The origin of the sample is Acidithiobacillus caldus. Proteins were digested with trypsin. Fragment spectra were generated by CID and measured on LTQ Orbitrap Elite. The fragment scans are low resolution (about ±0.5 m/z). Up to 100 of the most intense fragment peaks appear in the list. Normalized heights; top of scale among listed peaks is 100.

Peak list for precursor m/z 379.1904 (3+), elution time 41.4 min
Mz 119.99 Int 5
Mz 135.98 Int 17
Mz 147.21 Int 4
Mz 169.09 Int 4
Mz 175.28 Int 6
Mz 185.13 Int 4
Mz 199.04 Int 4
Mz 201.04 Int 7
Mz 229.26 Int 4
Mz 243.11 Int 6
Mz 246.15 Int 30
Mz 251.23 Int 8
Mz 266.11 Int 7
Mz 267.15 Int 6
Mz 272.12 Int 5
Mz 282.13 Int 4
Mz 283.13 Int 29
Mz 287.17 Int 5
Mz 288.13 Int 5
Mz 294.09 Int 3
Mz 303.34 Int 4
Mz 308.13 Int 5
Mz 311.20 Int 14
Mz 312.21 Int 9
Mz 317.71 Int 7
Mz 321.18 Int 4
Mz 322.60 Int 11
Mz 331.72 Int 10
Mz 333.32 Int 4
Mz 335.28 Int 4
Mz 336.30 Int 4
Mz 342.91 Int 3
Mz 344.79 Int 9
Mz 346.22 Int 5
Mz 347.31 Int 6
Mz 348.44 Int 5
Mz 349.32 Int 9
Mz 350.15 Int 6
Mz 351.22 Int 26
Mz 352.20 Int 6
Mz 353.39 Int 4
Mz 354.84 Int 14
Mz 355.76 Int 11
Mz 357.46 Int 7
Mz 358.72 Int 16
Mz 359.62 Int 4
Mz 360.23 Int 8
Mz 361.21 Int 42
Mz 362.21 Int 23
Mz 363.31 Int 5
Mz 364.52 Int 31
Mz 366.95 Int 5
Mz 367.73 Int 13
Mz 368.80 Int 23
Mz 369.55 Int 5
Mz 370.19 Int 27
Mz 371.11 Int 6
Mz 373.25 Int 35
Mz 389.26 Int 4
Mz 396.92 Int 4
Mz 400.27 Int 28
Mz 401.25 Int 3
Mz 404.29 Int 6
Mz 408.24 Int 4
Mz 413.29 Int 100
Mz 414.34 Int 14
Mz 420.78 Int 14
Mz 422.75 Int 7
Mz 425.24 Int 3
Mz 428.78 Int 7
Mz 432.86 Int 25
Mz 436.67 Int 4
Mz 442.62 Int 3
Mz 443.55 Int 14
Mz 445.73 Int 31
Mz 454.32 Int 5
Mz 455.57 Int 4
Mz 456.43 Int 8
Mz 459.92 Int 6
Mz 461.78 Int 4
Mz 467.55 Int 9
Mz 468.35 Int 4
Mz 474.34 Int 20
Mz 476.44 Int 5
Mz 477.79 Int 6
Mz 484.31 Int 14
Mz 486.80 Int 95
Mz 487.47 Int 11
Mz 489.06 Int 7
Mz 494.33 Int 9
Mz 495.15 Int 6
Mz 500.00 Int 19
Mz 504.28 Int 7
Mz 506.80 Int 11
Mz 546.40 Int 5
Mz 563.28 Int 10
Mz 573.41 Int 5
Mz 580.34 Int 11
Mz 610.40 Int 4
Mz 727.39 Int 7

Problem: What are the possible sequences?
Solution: YFDHVLDAR
Estimated confidence: 99%

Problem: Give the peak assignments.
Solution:
246.15 → y2
361.21 → y3
474.34 → y4
573.41 → y5
413.29 → y7²⁺
486.80 → y8²⁺
311.20 → b2
563.28 → b4
331.72 → b5²⁺
445.73 → b7²⁺
283.13 → a2
373.25 → parent-H2O³⁺

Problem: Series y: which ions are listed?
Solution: y2, y3, y4, y5, y7 and y8.

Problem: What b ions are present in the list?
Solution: b2, b4, b5 and b7.

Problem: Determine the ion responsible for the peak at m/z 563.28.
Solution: What appears at m/z 563.28 is b4, namely the first 4 residues (YFDH), charge 1+.

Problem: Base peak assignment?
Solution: You are looking at y7²⁺ at m/z 413.29, which corresponds to the last 7 residues (DHVLDAR), charge 2+.